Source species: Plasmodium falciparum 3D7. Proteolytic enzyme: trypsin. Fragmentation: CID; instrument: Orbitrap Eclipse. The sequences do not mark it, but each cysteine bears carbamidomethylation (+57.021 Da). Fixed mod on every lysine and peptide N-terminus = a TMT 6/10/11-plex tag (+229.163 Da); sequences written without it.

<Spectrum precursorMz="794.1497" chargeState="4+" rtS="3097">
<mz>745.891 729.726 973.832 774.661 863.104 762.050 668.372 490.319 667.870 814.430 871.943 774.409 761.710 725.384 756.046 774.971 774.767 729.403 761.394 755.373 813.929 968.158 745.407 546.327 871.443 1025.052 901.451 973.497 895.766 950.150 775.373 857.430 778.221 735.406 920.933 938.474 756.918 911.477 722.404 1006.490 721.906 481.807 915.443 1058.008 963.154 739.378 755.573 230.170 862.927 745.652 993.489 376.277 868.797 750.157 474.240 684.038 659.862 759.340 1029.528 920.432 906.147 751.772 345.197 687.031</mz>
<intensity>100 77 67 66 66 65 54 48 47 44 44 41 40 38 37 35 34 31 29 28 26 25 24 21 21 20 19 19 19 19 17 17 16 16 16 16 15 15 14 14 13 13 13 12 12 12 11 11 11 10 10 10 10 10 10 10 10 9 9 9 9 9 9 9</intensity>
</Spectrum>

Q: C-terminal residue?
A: K, that is, lysine.

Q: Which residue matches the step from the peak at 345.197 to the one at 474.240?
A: Spacing 129.043 -> glutamate (E), residue mass 129.043.

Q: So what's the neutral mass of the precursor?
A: The m/z less the proton mass (1.00728), all multiplied by 4, is 3172.570 Da.

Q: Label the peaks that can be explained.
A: 376.277 is y1 +K, 490.319 is y2 +N, 481.807 is y4²⁺ +KD, 546.327 is y5²⁺ +E, 667.870 is y7²⁺ +NE, 725.384 is y8²⁺ +D, 345.197 is b1 +D, 474.240 is b2 +E, 915.443 is b6, 721.906 is b9²⁺ +IGK, 920.432 is b12²⁺ +S[+79.9663]DD, 813.929 is b11-H3PO4²⁺, 871.443 is b12-H3PO4²⁺, 230.170 is tag ion, 668.372 is y7²⁺ M+1, 722.404 is b9²⁺ M+1, 814.430 is b11-H3PO4²⁺ M+1, 920.933 is b12²⁺ M+1

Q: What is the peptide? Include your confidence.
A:
#1 DENVNNIGKS[+79.9663]DDNEEKDNK (99%)